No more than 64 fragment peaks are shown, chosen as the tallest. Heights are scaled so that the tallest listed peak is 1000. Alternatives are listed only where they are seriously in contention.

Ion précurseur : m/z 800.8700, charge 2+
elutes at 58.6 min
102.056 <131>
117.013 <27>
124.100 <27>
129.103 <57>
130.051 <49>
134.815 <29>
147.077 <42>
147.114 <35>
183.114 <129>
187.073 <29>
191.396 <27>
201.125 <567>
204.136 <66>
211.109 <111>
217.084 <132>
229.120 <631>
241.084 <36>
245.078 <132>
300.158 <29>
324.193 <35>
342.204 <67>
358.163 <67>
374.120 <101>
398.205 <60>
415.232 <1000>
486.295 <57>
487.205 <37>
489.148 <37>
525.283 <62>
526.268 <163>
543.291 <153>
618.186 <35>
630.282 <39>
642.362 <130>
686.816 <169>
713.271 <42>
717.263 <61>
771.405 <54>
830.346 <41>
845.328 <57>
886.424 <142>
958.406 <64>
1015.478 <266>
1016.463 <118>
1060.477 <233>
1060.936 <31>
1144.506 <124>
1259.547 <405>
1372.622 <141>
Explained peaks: 102.056: a1, 129.103: y1-H2O, 147.114: y1, 201.125: a2, 204.136: y2, 211.109: b2-H2O, 217.084: internal-N(deam)E-CO, 229.120: b2, 245.078: internal-N(deam)E, 324.193: b3-H2O, 342.204: b3, 358.163: internal-LN(deam)E, 374.120: internal-N(deam)EE, 398.205: y4-NH3, 415.232: y4, 487.205: internal-LN(deam)EE, 489.148: internal-N(deam)EED, 526.268: y5-NH3, 543.291: y5, 630.282: y11^2, 642.362: y6, 686.816: y12^2, 771.405: y7, 830.346: b7, 886.424: y8, 1015.478: y9, 1144.506: y10, 1259.547: y11, 1372.622: y12
Leading candidate: EVLN(deam)EEDEVQPNGK - probable
Modified residues: deamidation on N4
Chemical formula: C66H105N17O29
Calculated mass: 1599.7264 Da
Error: -0.6 ppm
Matched intensity: 81%
Source protein: Fatty acid CoA ligase Acsl3 (ACSL3, O95573)
Residues: 109-122
Organism: Homo sapiens
Neutral mass: 1599.725 Da
Residues the ladder does not order: E1-V2, P11-N12

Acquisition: The biological material was derived from Homo sapiens. Experimental condition: strain: HMEC; material: cell line. Digestion: trypsin. Note that fragmentation was by HCD.